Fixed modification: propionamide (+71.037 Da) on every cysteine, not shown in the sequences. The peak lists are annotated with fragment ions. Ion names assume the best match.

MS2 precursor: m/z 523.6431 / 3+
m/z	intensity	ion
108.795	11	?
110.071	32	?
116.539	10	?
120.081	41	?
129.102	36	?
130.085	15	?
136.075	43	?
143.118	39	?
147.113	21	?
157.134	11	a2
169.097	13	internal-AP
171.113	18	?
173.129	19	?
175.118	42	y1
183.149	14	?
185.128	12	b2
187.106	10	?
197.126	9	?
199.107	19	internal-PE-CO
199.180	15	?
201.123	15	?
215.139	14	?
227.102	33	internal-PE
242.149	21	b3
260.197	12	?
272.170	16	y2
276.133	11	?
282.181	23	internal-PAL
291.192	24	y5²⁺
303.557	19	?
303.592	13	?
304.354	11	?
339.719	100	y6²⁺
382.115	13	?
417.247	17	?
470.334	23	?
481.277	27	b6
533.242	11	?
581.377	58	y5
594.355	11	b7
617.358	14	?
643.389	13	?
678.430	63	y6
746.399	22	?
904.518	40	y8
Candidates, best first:
1. LAGAPALAPEPPLVPR (prob. 99%)
Error: -0.7 ppm
Intensity explained: 49%
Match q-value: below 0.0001
Protein match: WD repeat-containing protein 81 (WDR81, A0A3S5ZPK5)
Position in protein: 591-606
Order not fixed by the main ion series: L1-A2, A4-A6, P9-E10, P12-V14

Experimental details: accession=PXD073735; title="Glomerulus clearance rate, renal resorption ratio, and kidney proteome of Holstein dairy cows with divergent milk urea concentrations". Sample origin: Bos taurus. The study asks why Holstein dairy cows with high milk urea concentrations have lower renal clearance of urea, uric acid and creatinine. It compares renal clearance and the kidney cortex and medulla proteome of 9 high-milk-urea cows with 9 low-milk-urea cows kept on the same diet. Sample conditions: strain: German Holstein; material: kidney cortex and medulla; medium: total mixed ration, 15% crude protein. Digestion enzyme: trypsin. The spectra were recorded on Q Exactive HF.